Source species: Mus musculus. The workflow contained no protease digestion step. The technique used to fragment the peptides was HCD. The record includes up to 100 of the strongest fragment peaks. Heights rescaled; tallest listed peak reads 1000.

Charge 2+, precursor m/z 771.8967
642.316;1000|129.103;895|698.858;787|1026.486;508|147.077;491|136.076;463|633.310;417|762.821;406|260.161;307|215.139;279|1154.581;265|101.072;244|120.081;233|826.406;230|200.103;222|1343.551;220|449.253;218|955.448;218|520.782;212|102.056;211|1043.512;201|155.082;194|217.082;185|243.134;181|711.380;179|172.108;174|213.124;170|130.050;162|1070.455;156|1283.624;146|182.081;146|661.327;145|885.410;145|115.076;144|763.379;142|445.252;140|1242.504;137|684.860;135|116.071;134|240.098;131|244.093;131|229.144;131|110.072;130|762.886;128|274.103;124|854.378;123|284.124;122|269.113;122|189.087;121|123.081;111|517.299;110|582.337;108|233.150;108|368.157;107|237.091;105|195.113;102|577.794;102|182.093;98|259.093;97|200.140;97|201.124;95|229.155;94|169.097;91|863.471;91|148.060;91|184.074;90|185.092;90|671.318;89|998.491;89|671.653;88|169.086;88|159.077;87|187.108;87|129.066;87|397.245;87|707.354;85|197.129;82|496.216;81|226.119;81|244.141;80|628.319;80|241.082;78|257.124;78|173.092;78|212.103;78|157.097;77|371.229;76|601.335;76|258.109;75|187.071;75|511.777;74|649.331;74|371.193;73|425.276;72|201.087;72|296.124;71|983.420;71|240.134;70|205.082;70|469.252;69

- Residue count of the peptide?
  Its length is 13 residues.

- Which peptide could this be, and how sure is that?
  RSPQLEDEAKELQ (99%)

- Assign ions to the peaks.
  101.072 = Q immonium, 102.056 = E immonium, 129.066 = y1-H2O+, 130.050 = y1-NH3+, 147.077 = y1+, 243.134 = y2-NH3+, 244.141 = b2+, 260.161 = y2+, 371.193 = y3-H2O+, 371.229 = KEL internal, 469.252 = b4+, 517.299 = y4+, 577.794 = b10++, 582.337 = b5+, 633.310 = b11-H2O++, 642.316 = b11++, 698.858 = b12++, 711.380 = b6+, 762.886 = precursor-H2O++, 763.379 = precursor-NH3++, 826.406 = b7+, 955.448 = b8+, 998.491 = a9+, 1026.486 = b9+, 1154.581 = b10+, 1283.624 = b11+

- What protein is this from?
  Proenkephalin-A (Penk, P22005), residues 196 to 208.

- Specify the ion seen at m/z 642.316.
  The m/z 642.316 peak is b11++, meaning the first 11 residues (RSPQLEDEAKE), charge 2+.

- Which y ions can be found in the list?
  y1, y2 and y4.